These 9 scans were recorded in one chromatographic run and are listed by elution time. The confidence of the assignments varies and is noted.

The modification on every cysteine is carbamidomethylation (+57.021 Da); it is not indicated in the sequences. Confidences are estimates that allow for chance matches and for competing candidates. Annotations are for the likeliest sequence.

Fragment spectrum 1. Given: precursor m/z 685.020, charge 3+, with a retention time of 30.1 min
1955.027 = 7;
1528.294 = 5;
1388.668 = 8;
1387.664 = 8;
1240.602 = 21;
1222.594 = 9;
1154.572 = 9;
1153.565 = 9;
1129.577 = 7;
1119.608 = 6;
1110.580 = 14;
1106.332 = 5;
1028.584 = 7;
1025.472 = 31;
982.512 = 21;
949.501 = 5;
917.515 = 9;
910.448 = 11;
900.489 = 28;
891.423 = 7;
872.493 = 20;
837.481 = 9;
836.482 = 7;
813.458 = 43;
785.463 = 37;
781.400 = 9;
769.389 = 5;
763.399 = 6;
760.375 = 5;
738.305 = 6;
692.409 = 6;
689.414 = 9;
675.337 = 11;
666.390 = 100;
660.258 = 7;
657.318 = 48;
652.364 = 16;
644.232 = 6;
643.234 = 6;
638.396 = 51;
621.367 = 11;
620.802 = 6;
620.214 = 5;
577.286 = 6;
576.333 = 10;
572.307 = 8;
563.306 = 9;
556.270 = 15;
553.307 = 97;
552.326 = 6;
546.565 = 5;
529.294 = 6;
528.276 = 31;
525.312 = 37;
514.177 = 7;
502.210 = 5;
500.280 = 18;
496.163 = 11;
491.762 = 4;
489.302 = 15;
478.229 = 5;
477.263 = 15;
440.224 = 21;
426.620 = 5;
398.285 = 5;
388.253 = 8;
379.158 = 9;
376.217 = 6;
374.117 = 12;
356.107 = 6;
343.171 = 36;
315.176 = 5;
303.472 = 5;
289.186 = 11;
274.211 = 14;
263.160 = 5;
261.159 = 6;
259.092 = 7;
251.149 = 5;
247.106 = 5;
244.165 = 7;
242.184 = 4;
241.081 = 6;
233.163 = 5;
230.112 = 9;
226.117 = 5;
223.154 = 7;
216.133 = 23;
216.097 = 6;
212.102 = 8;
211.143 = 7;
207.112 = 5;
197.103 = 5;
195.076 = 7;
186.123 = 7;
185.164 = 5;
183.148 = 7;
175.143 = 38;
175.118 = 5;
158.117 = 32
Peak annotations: nothing assigned
Ranking: unassigned

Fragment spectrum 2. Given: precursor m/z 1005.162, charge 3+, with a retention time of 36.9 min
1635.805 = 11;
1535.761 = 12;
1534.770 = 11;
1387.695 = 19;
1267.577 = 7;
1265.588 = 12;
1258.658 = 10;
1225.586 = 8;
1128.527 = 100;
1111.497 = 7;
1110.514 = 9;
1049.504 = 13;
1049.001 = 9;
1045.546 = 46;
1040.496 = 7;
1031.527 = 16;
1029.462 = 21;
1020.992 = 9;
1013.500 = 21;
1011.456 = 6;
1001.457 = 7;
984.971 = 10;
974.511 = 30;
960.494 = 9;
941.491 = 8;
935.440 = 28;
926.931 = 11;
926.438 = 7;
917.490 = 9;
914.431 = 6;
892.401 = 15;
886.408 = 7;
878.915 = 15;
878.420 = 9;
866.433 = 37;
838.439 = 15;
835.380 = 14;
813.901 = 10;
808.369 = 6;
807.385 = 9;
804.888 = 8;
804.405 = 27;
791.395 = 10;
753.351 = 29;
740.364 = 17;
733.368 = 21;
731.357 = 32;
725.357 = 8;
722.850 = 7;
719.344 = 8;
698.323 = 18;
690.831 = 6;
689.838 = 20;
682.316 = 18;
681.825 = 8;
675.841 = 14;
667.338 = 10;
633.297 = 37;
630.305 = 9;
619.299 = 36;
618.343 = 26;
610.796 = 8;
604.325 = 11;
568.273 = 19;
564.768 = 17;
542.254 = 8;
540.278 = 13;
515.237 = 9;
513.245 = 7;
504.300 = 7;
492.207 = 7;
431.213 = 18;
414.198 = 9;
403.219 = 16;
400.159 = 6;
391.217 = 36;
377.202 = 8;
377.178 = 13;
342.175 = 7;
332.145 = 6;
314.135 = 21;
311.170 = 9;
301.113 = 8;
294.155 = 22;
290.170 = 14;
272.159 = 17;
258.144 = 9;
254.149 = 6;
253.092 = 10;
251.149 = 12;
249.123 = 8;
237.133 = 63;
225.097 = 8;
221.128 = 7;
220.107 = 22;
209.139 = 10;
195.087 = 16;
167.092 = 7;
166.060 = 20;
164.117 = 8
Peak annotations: 290.170: y(2); 391.217: y(3); 504.300: y(4); 618.343: y(5); 733.368: y(6); 804.405: y(7); 917.490: y(8); 974.511: y(9); 1045.546: y(10); 1258.658: y(12); 1387.695: y(13); 1534.770: y(14); 1635.805: y(15); 237.133: b(2); 294.155: b(3); 431.213: b(4); 568.273: b(5); 682.316: b(6); 753.351: b(7); 377.178: b(7)^2; 866.433: b(8); 1013.500: b(9); 1128.527: b(10); 564.768: b(10)^2; 1265.588: b(11); 633.297: b(11)^2; 689.838: b(12)^2; 740.364: b(13)^2; 813.901: b(14)^2; 878.420: b(15)^2; 935.440: b(16)^2; 984.971: b(17)^2; 1049.001: b(19)^2; 272.159: y(2)-18; 1110.514: b(10)-18; 1111.497: b(10)-17; 731.357: b(13)-18^2; 804.888: b(14)-18^2; 926.438: b(16)-18^2; 926.931: b(16)-17^2; 1040.496: b(19)-17^2; 209.139: a(2); 403.219: a(4); 540.278: a(5); 725.357: a(7); 838.439: a(8); 167.092: internal HG-28; 195.087: internal HG; 221.128: internal TF-28; 225.097: internal DH-28; 249.123: internal TF; 251.149: internal HL; 253.092: internal DH; 301.113: internal ADN; 332.145: internal HGH; 342.175: internal NVAG; 400.159: internal FDH; 414.198: internal ENVA; 492.207: internal TFEN; 513.245: internal IFDH; 878.915: b(15)^2 13C; 1049.504: b(19)^2 13C; 1535.761: y(14) 13C
Ranking:
1. VHGHHNAIFDHLTFENVAGIADNLTE[Methyl]K (prob. 0.90)
Mods: methylation on E26
Share of listed intensity explained: 72%
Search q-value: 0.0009

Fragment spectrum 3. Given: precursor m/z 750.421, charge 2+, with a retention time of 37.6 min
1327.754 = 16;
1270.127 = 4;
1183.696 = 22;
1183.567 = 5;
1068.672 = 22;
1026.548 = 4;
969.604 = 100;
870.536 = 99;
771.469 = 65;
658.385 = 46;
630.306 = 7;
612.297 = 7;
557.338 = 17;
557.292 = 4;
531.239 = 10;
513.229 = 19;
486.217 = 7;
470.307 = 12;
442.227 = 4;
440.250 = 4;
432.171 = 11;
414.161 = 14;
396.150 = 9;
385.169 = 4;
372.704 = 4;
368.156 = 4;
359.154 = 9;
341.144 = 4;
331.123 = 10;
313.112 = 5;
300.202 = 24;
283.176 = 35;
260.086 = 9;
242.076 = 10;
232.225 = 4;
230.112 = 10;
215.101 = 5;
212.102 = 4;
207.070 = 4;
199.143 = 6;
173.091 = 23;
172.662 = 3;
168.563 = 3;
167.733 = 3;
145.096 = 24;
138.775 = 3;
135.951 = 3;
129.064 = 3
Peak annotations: 300.202: y(2); 470.307: y(4); 557.338: y(5); 658.385: y(6); 771.469: y(7); 870.536: y(8); 969.604: y(9); 1068.672: y(10); 1183.696: y(11); 1327.754: y(13); 173.091: b(2); 230.112: b(3); 432.171: b(5); 531.239: b(6); 630.306: b(7); 283.176: y(2)-17; 212.102: b(3)-18; 414.161: b(5)-18; 513.229: b(6)-18; 612.297: b(7)-18; 145.096: a(2); 129.064: internal AG; 199.143: internal VV; 215.101: internal DV; 242.076: internal GSD-18; 260.086: internal GSD; 331.123: internal AGSD; 359.154: internal GSDV
Ranking:
1. TAGSDVVVITSGIPR[Dimethyl] (prob. 0.90)
Mods: dimethylation on R15
Share of listed intensity explained: 88%
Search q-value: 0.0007

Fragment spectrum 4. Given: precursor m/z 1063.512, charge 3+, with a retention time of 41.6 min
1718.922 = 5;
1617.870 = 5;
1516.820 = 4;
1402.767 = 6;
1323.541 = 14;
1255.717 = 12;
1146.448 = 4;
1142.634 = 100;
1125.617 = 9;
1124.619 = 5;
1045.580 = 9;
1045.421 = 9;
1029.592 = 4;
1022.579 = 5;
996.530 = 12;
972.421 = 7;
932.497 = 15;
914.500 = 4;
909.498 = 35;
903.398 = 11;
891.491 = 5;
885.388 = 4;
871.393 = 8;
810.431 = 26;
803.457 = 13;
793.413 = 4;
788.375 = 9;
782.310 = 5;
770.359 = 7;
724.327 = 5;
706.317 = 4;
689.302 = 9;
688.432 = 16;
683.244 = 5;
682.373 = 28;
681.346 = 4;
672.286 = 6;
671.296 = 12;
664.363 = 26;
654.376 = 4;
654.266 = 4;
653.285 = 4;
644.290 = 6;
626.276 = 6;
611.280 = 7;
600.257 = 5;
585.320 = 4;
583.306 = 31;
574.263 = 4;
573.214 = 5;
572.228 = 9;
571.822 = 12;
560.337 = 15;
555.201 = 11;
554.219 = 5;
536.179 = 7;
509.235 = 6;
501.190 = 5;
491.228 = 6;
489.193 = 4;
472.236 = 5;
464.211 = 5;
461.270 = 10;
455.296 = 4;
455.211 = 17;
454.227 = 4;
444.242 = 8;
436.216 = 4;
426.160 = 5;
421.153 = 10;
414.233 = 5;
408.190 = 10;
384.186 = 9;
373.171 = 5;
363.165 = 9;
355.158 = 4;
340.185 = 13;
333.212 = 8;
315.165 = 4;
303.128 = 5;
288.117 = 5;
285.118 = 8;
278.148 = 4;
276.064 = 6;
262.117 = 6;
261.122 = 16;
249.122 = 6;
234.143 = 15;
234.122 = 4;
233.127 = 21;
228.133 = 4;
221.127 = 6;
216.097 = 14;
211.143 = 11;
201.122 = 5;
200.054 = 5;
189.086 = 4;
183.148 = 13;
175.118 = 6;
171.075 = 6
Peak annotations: 234.143: y(2); 333.212: y(3); 461.270: y(4); 560.337: y(5); 688.432: y(6); 803.457: y(7); 932.497: y(8); 1045.580: y(9); 1142.634: y(10); 571.822: y(10)^2; 1255.717: y(11); 1516.820: y(13); 1617.870: y(14); 1718.922: y(15); 288.117: b(3); 489.193: b(5); 689.302: b(7); 788.375: b(8); 903.398: b(9); 1323.541: b(12); 444.242: y(4)-17; 1124.619: y(10)-18; 1125.617: y(10)-17; 572.228: b(6)-18; 573.214: b(6)-17; 671.296: b(7)-18; 672.286: b(7)-17; 770.359: b(8)-18; 885.388: b(9)-18; 1045.421: b(10)-18; 171.075: internal TS-18; 183.148: internal IP-28; 189.086: internal TS; 201.122: internal TV; 211.143: internal IP; 216.097: internal NT; 221.127: internal FT-28; 228.133: internal VQ; 233.127: internal PY-28; 234.122: internal NF-28; 249.122: internal FT; 261.122: internal PY; 262.117: internal NF; 276.064: internal DC; 285.118: internal TSN-18; 303.128: internal TSN; 315.165: internal NTV; 340.185: internal PLE; 355.158: internal EDK-18; 363.165: internal TNF; 373.171: internal EDK; 408.190: internal PYF; 414.233: internal NTVV; 421.153: internal CPY; 455.211: internal PLED; 455.296: internal KVQV; 464.211: internal FTTN; 472.236: internal EDKV; 509.235: internal PYFT; 536.179: internal DCPY; 583.306: internal PLEDK; 682.373: internal PLEDKV; 724.327: internal PYFTTN
Ranking:
1. AN[Deamidated]TSNTVVDCPYFTTNFIPLEDKVQVSK (prob. 0.95)
Mods: deamidation on N2
Share of listed intensity explained: 71%
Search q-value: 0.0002

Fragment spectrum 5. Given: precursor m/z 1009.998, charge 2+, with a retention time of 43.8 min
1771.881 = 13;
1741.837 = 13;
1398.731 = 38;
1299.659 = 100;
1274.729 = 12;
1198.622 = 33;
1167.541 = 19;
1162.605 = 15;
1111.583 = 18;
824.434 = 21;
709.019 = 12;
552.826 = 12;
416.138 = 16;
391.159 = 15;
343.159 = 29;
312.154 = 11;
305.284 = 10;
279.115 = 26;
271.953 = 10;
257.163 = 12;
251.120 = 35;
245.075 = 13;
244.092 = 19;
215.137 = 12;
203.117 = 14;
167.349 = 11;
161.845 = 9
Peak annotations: 824.434: y(6); 1111.583: y(9); 1198.622: y(10); 1299.659: y(11); 1398.731: y(12); 279.115: b(2); 251.120: a(2); 244.092: internal DQ; 343.159: internal VDQ
Ranking:
1. FMVDQVTSTSVNFNVFR[Dimethyl] (prob. 0.35)

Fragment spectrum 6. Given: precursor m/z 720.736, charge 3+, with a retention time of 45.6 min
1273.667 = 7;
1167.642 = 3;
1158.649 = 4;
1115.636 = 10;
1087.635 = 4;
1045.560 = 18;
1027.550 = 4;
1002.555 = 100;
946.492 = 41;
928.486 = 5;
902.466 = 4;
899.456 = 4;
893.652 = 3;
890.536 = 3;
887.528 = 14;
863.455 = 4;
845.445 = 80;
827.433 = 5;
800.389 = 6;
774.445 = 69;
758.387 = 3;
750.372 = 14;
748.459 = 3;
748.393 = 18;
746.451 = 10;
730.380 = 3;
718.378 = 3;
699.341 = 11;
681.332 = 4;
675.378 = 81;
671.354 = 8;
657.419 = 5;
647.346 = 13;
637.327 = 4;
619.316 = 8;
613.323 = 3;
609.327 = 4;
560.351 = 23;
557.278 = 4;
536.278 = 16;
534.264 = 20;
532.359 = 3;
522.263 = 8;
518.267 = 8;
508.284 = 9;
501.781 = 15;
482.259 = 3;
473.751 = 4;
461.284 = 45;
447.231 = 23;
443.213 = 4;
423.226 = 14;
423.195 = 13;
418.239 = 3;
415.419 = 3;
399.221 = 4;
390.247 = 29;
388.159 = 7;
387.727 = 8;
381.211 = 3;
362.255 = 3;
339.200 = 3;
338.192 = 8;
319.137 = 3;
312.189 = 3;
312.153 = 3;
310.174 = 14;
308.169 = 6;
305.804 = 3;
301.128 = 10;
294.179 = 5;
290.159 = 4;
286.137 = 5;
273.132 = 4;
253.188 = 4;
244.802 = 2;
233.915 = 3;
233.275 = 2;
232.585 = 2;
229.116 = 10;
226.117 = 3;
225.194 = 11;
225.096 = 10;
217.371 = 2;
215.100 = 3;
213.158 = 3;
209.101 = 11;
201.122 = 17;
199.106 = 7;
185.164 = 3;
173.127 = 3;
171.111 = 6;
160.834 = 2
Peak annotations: 310.174: y(2); 447.231: y(3); 534.264: y(4); 647.346: y(5); 748.393: y(6); 845.445: y(7); 423.226: y(7)^2; 946.492: y(8); 473.751: y(8)^2; 1045.560: y(9); 1158.649: y(10); 1273.667: y(11); 253.188: b(2); 390.247: b(3); 461.284: b(4); 560.351: b(5); 675.378: b(6); 338.192: b(6)^2; 774.445: b(7); 387.727: b(7)^2; 887.528: b(8); 1002.555: b(9); 501.781: b(9)^2; 1115.636: b(10); 730.380: y(6)-18; 827.433: y(7)-18; 928.486: y(8)-18; 1027.550: y(9)-18; 225.194: a(2); 362.255: a(3); 532.359: a(5); 746.451: a(7); 171.111: internal AV; 173.127: internal VT-28; 185.164: internal VI-28; 199.106: internal TP; 201.122: internal VT; 209.101: internal HA; 213.158: internal VI; 215.100: internal VD; 225.096: internal SH; 229.116: internal ID; 273.132: internal HY-28; 286.137: internal AVD; 294.179: internal PTL-18; 301.128: internal HY; 308.169: internal HAV; 312.189: internal PTL; 388.159: internal SHY; 399.221: internal VTPT; 423.195: internal HAVD; 443.213: internal DVID; 536.278: internal PTLSH; 699.341: internal PTLSHY
Ranking:
1. [Delta:H(2)C(2)]-LIHAVDVIDIVTPTLSHYK (prob. 0.90)
Mods: an acetaldehyde adduct on the N-terminus
Share of listed intensity explained: 84%
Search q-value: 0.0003

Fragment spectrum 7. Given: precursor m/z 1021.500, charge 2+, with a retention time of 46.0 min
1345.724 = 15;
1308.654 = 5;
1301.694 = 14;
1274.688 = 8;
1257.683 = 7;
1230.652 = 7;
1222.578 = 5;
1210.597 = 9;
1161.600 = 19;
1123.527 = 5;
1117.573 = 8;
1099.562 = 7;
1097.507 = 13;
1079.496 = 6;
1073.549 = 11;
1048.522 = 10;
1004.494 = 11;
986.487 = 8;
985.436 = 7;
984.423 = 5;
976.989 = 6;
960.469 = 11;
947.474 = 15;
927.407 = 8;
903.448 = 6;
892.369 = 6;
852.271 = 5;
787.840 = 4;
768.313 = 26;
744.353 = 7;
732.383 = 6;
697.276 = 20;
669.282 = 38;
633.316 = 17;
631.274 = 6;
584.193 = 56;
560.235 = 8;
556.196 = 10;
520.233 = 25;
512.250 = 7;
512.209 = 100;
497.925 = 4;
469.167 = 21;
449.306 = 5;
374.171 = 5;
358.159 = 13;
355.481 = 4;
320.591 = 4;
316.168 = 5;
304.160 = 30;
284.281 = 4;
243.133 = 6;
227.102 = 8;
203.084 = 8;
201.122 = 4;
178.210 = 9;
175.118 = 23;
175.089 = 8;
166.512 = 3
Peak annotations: 175.118: y(1); 304.160: y(2); 520.233: y(4); 633.316: y(5); 732.383: y(6); 947.474: y(9); 1048.522: y(10); 1161.600: y(11); 1274.688: y(12); 1345.724: y(13); 203.084: b(2); 316.168: b(3); 469.167: b(4); 584.193: b(5); 697.276: b(6); 768.313: b(7); 175.089: a(2); 556.196: a(5); 669.282: a(6); 201.122: internal TV
Ranking:
1. AMLEDIAILTGGTVISEER plus an aluminium ion in place of three protons (+23.958 Da), site not determined (prob. 0.90)

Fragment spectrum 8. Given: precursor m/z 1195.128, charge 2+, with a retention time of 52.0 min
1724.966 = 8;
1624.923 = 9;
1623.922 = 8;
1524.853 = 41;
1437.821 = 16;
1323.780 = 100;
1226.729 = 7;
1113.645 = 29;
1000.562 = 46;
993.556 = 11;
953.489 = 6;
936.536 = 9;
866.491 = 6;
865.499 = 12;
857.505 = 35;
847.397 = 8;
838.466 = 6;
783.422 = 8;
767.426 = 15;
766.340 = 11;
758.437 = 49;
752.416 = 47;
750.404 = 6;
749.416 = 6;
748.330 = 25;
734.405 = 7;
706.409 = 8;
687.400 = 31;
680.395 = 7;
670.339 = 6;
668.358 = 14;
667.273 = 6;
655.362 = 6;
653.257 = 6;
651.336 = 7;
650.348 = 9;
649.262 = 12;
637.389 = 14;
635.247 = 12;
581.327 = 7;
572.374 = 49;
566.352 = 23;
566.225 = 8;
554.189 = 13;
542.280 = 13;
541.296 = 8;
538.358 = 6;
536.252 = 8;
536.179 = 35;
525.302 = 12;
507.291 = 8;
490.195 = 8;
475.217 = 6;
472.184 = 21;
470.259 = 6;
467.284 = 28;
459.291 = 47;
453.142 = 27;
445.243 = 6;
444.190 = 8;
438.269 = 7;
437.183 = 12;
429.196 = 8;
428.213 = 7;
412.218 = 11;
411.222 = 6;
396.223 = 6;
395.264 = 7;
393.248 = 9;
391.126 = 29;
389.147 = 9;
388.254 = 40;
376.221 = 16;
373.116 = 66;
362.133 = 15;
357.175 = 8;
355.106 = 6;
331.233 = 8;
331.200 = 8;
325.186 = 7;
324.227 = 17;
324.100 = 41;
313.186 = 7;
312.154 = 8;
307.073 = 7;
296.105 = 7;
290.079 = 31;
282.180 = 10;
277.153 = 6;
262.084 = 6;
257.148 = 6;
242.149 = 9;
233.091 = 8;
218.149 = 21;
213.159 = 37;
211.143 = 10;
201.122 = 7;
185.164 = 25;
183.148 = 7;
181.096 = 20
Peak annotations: 218.149: y(2); 331.233: y(3); 388.254: y(4); 459.291: y(5); 572.374: y(6); 687.400: y(7); 758.437: y(8); 857.505: y(9); 1000.562: y(10); 1113.645: y(11); 1226.729: y(12); 1323.780: y(13); 1437.821: y(14); 1524.853: y(15); 1623.922: y(16); 1724.966: y(17); 213.159: b(2); 376.221: b(3); 536.252: b(4); 766.340: b(6); 201.122: y(2)-17; 748.330: b(6)-18; 847.397: b(7)-18; 185.164: a(2); 183.148: internal PL-28; 211.143: internal PL; 242.149: internal IAG; 257.148: internal LE[Methyl]; 262.084: internal CE-28; 277.153: internal LY; 290.079: internal CE; 296.105: internal YC-28; 313.186: internal AGLA; 324.100: internal YC; 324.227: internal PLL; 325.186: internal NPL; 357.175: internal DIAG; 373.116: internal CET-18; 391.126: internal CET; 412.218: internal SNPL; 429.196: internal E[Methyl]VAD; 437.183: internal LYC; 438.269: internal NPLL; 453.142: internal YCE; 467.284: internal PLLE[Methyl]; 490.195: internal CETV; 554.189: internal YCET; 566.225: internal LYCE; 566.352: internal PLLE[Methyl]V; 637.389: internal PLLE[Methyl]VA; 1624.923: y(16) 13C
Ranking:
1. VLYCETVSNPLLE[Methyl]VADIAGLAK (prob. 0.90)
Mods: methylation on E13
Share of listed intensity explained: 69%
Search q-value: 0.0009

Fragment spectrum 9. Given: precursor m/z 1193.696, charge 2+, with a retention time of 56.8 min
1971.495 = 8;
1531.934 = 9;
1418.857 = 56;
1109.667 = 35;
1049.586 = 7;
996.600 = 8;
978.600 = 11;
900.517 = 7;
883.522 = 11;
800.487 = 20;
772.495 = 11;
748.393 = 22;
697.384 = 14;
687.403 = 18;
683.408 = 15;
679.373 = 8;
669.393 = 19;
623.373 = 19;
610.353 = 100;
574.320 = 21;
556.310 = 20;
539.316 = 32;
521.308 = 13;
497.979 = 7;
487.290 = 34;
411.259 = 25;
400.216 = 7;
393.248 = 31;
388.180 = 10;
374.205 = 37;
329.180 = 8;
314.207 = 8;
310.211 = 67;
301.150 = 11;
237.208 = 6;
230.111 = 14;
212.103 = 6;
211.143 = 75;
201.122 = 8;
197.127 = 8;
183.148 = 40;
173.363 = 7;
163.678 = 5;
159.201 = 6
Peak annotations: 623.373: y(5); 1418.857: y(12); 1531.934: y(13); 211.143: b(2); 310.211: b(3); 411.259: b(4); 539.316: b(5); 610.353: b(6); 697.384: b(7); 393.248: b(4)-18; 521.308: b(5)-18; 679.373: b(7)-18; 183.148: a(2); 669.393: a(7); 197.127: internal PV; 201.122: internal VT; 212.103: internal TQ-18; 230.111: internal TQ; 301.150: internal TQA; 314.207: internal LVT; 329.180: internal VTQ; 374.205: internal PLY; 388.180: internal TQAS; 400.216: internal VTQA; 487.290: internal IPLY; 574.320: internal PLYIS; 683.408: internal PVIPLY; 687.403: internal PLYISL
Ranking:
1. [Delta:H(2)C(2)]-ALVTQASSAIPVIPLYISLLYK (prob. 0.40)

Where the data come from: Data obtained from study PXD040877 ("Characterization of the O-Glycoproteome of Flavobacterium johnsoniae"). Sample source (organism): Flavobacterium johnsoniae UW101. Sample details: strain: UW101; material: soluble fraction; extract: SDS-PAGE gel bands, trypsin digest. Proteolytic enzyme: trypsin. Measured on Orbitrap Fusion Lumos.